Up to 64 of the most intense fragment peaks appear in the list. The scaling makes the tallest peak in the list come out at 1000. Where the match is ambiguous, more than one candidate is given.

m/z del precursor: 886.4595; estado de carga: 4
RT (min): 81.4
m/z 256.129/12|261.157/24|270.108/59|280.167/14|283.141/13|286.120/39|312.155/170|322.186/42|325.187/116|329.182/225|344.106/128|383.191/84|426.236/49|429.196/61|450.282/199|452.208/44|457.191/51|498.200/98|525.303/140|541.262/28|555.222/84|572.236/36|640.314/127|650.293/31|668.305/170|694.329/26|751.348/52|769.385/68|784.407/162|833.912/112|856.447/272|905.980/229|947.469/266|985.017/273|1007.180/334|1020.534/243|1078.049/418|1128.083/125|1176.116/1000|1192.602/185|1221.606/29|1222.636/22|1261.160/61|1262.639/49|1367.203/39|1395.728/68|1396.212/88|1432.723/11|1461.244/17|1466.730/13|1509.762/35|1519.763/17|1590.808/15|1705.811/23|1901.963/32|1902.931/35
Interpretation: TVQPVPMGPDGLPVDASAVSNNYIQTLGRDFRK (very likely)
Formula: C155H248N44O49S
Calculated mass: 3541.7988 Da
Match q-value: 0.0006
Measured neutral mass: 3541.809 Da
Residues whose order the peaks leave open: T1-Q3, M7-G8, P9-D10, G11-L12, P13-V14, S17-A18, S20-D30, F31-K33
What each peak is: 270.108 -> internal-GPD, 286.120 -> internal-PMG, 312.155 -> b3-NH3, 325.187 -> internal-VQP, 329.182 -> b3, 383.191 -> internal-PDGL, 426.236 -> b4, 450.282 -> y3, 498.200 -> internal-PMGPD, 525.303 -> b5, 541.262 -> internal-PVDASA, 555.222 -> internal-PMGPDG, 784.407 -> y21^3, 856.447 -> y14^2, 905.980 -> y15^2, 985.017 -> y17^2, 1020.534 -> y18^2, 1078.049 -> y19^2, 1176.116 -> y21^2, 1192.602 -> b12, 1261.160 -> y23^2, 1367.203 -> y25^2, 1461.244 -> y27^2, 1509.762 -> y28^2

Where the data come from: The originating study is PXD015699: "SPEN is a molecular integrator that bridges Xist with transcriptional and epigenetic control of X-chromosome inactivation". Sample: Mus musculus. Conditions of this sample: material: nuclear extract; extract: GFP-trap immunoprecipitate. The proteins underwent trypsin digestion. Instrument: Q Exactive HF-X, HCD.